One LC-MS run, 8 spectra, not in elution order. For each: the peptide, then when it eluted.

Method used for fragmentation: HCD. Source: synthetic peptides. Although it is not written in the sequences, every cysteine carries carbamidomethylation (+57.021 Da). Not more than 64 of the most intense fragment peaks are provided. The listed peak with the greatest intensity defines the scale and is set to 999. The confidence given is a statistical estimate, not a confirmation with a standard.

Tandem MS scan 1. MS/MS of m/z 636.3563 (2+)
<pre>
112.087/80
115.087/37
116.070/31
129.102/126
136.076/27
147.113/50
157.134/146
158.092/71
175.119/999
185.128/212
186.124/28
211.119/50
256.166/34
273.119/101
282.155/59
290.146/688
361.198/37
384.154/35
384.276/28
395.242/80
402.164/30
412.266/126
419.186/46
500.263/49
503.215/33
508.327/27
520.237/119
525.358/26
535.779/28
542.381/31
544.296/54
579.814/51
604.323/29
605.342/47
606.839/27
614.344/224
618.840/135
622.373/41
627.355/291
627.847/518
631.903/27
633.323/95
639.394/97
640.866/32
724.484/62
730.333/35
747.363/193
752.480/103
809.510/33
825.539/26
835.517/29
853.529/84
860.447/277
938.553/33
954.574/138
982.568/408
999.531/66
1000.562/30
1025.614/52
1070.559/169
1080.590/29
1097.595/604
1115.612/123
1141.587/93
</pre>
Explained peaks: [(175.119, "y1"), (290.146, "y2"), (419.186, "y3"), (520.237, "y4"), (633.323, "y5"), (747.363, "y6"), (860.447, "y7"), (544.296, "y9++"), (579.814, "y10++"), (185.128, "b2"), (256.166, "b3"), (412.266, "b4"), (639.394, "b6"), (752.480, "b7"), (853.529, "b8"), (982.568, "b9"), (1097.595, "b10"), (158.092, "y1-NH3"), (273.119, "y2-NH3"), (402.164, "y3-NH3"), (503.215, "y4-NH3"), (730.333, "y6-NH3"), (500.263, "y8-NH3++"), (1070.559, "y9-NH3"), (535.779, "y9-NH3++"), (1141.587, "y10-NH3"), (395.242, "b4-NH3"), (508.327, "b5-NH3"), (622.373, "b6-NH3"), (835.517, "b8-H2O"), (157.134, "a2"), (724.484, "a7"), (954.574, "a9"), (627.355, "parent-H2O++"), (627.847, "parent-NH3++"), (112.087, "R-NH3 immonium")]
Suggested sequence: LAARLNLTEDR
ID confidence: high, 99%
RT (min): 28.2

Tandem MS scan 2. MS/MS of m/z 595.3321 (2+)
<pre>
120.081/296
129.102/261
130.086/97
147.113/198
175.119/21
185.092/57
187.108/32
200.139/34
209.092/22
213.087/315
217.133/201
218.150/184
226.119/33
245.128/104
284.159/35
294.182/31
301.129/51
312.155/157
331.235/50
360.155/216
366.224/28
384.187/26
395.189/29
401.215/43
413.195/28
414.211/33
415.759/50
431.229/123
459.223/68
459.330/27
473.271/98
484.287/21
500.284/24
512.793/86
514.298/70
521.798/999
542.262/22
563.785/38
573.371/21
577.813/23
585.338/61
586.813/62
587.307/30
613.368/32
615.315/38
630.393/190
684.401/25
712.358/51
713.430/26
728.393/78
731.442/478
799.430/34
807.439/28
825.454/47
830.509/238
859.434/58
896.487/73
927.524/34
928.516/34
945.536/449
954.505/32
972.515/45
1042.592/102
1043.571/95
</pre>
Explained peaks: [(147.113, "y1"), (218.150, "y2"), (331.235, "y3"), (459.330, "y4"), (573.371, "y5"), (630.393, "y6"), (731.442, "y7"), (366.224, "y7++"), (830.509, "y8"), (415.759, "y8++"), (945.536, "y9"), (473.271, "y9++"), (1042.592, "y10"), (521.798, "y10++"), (245.128, "b2"), (360.155, "b3"), (459.223, "b4"), (859.434, "b8"), (972.515, "b9"), (129.102, "y1-H2O"), (130.086, "y1-NH3"), (200.139, "y2-H2O"), (613.368, "y6-NH3"), (713.430, "y7-H2O"), (927.524, "y9-H2O"), (928.516, "y9-NH3"), (512.793, "y10-H2O++"), (542.262, "b5-H2O"), (954.505, "b9-H2O"), (217.133, "a2"), (431.229, "a4"), (185.092, "internal PD-CO"), (213.087, "internal PD"), (312.155, "internal PDV"), (401.215, "internal TGNK"), (120.081, "F immonium")]
Suggested sequence: FPDVTGNKIAK
ID confidence: high, 99%
RT (min): 26.7

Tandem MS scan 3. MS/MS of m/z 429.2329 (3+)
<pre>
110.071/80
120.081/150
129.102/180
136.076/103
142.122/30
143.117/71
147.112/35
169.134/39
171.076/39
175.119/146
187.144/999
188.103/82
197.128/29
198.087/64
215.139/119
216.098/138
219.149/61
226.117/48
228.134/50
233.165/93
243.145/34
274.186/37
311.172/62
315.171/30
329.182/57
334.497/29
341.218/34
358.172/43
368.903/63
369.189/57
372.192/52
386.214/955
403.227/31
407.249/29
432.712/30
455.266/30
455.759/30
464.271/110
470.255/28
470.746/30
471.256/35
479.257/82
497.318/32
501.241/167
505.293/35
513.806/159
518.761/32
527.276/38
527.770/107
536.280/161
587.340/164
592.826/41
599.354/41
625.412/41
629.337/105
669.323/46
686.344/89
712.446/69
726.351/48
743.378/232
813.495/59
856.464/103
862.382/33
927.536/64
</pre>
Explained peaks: [(175.119, "y1"), (386.214, "y3"), (501.241, "y4"), (629.337, "y5"), (315.171, "y5++"), (743.378, "y6"), (372.192, "y6++"), (856.464, "y7"), (479.257, "y8++"), (536.280, "y9++"), (592.826, "y10++"), (215.139, "b2"), (329.182, "b3"), (369.189, "y3-NH3"), (726.351, "y6-NH3"), (470.255, "y8-H2O++"), (470.746, "y8-NH3++"), (527.276, "y9-H2O++"), (527.770, "y9-NH3++"), (197.128, "b2-H2O"), (311.172, "b3-H2O"), (187.144, "a2"), (188.103, "internal NT-CO"), (198.087, "internal NT-H2O"), (216.098, "internal NT"), (228.134, "internal LN"), (243.145, "internal NK"), (358.172, "internal NKD"), (471.256, "internal LNKD")]
Suggested sequence: TLNTLNKDPNR
ID confidence: high, 99%
RT (min): 16.5

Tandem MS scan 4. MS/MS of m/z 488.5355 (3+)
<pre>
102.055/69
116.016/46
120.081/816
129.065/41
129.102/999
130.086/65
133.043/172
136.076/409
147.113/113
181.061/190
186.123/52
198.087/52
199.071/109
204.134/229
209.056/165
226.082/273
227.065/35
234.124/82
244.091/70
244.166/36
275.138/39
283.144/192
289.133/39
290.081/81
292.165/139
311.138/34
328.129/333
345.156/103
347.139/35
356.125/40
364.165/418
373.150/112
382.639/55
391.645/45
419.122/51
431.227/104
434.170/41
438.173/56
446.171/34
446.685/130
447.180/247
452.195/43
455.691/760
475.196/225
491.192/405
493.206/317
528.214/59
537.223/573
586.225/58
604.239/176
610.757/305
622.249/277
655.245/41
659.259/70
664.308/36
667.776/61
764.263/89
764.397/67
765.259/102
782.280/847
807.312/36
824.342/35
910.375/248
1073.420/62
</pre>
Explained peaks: [(147.113, "y1"), (204.134, "y2"), (364.165, "y3"), (493.206, "y4"), (622.249, "y5"), (782.280, "y6"), (391.645, "y6++"), (910.375, "y7"), (455.691, "y7++"), (537.223, "y8++"), (610.757, "y9++"), (667.776, "y10++"), (244.091, "b2"), (129.102, "y1-H2O"), (130.086, "y1-NH3"), (186.123, "y2-H2O"), (347.139, "y3-NH3"), (475.196, "y4-H2O"), (604.239, "y5-H2O"), (764.263, "y6-H2O"), (765.259, "y6-NH3"), (382.639, "y6-H2O++"), (446.685, "y7-H2O++"), (447.180, "y7-NH3++"), (528.214, "y8-H2O++"), (226.082, "b2-H2O"), (227.065, "b2-NH3"), (373.150, "b3-H2O"), (664.308, "b5-H2O"), (824.342, "b6-H2O"), (102.055, "a1"), (283.144, "internal FY-CO"), (289.133, "internal KC"), (290.081, "internal CE"), (292.165, "internal YK"), (311.138, "internal FY"), (419.122, "internal CEE"), (452.195, "internal YKC"), (120.081, "F immonium"), (133.043, "C(cam) immonium"), (136.076, "Y immonium")]
Suggested sequence: ENFYKCEECGK
ID confidence: high, 99%
RT (min): 18.3

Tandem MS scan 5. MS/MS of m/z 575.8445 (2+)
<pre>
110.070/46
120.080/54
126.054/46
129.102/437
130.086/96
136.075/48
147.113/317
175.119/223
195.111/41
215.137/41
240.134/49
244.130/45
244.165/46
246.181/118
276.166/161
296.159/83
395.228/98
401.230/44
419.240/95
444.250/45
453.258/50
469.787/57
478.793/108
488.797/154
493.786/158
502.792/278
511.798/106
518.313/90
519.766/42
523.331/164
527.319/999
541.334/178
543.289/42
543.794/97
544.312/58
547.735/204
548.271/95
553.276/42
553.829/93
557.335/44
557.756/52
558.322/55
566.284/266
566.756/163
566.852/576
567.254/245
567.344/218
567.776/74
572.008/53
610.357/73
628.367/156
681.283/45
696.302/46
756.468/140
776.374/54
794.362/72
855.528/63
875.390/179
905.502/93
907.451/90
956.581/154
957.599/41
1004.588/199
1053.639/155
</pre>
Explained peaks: [(147.113, "y1"), (246.181, "y2"), (541.334, "y5"), (628.367, "y6"), (756.468, "y7"), (855.528, "y8"), (956.581, "y9"), (478.793, "y9++"), (1053.639, "y10"), (527.319, "y10++"), (195.111, "b2"), (296.159, "b3"), (395.228, "b4"), (523.331, "b5"), (610.357, "b6"), (905.502, "b9"), (453.258, "b9++"), (1004.588, "b10"), (502.792, "b10++"), (129.102, "y1-H2O"), (130.086, "y1-NH3"), (469.787, "y9-H2O++"), (518.313, "y10-H2O++"), (444.250, "b9-H2O++"), (493.786, "b10-H2O++")]
Suggested sequence: PPTVKSPPTVK
ID confidence: high, 99%
RT (min): 18.6

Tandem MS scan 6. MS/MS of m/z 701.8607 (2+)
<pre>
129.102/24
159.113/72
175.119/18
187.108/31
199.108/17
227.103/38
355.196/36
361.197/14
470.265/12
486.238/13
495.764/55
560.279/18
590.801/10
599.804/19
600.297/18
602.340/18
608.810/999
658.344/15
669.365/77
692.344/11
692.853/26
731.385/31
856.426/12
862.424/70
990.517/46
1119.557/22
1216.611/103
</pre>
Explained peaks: [(175.119, "y1"), (361.197, "y2"), (602.340, "y4"), (731.385, "y5"), (862.424, "y6"), (990.517, "y7"), (495.764, "y7++"), (1119.557, "y8"), (560.279, "y8++"), (1216.611, "y9"), (608.810, "y9++"), (658.344, "y10++"), (187.108, "b2"), (599.804, "y9-H2O++"), (600.297, "y9-NH3++"), (159.113, "a2"), (692.853, "parent-H2O++"), (199.108, "internal PE-CO"), (227.103, "internal PE"), (355.196, "internal PEK"), (486.238, "internal PEKM")]
Suggested sequence: SVPEKMEQLWR
ID confidence: high, 99%
RT (min): 35.5

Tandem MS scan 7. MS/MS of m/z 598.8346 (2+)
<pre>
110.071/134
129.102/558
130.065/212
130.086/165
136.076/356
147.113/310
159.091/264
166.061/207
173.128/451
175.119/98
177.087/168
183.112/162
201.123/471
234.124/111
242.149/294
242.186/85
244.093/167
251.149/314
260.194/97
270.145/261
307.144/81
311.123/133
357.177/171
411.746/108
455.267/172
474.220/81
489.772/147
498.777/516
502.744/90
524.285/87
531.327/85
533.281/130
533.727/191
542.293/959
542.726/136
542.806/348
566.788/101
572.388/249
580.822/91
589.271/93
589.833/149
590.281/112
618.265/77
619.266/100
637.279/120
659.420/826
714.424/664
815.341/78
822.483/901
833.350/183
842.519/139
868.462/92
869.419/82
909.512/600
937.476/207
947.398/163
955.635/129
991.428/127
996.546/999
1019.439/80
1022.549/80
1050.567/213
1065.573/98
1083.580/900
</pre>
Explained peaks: [(147.113, "y1"), (260.194, "y2"), (572.388, "y5"), (659.420, "y6"), (822.483, "y7"), (411.746, "y7++"), (909.512, "y8"), (996.546, "y9"), (498.777, "y9++"), (1083.580, "y10"), (542.293, "y10++"), (201.123, "b2"), (937.476, "b9"), (1050.567, "b10"), (129.102, "y1-H2O"), (130.086, "y1-NH3"), (242.186, "y2-H2O"), (489.772, "y9-H2O++"), (1065.573, "y10-H2O"), (183.112, "b2-H2O"), (270.145, "b3-H2O"), (357.177, "b4-H2O"), (173.128, "a2"), (589.833, "parent-H2O++"), (136.076, "Y immonium")]
Suggested sequence: ISSSYSGRVLK
ID confidence: high, 99%
RT (min): 19.9

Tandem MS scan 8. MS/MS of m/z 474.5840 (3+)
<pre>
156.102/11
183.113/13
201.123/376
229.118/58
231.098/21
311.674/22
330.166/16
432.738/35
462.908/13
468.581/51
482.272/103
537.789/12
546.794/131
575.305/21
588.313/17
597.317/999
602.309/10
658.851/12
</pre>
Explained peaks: [(311.674, "y4++"), (432.738, "y6++"), (482.272, "y7++"), (546.794, "y8++"), (597.317, "y9++"), (229.118, "b2"), (330.166, "b3"), (537.789, "y8-H2O++"), (588.313, "y9-H2O++"), (201.123, "a2"), (468.581, "parent-H2O+++"), (231.098, "internal TE")]
Suggested sequence: DITEVLEQRYR
ID confidence: high, 99%
RT (min): 38.7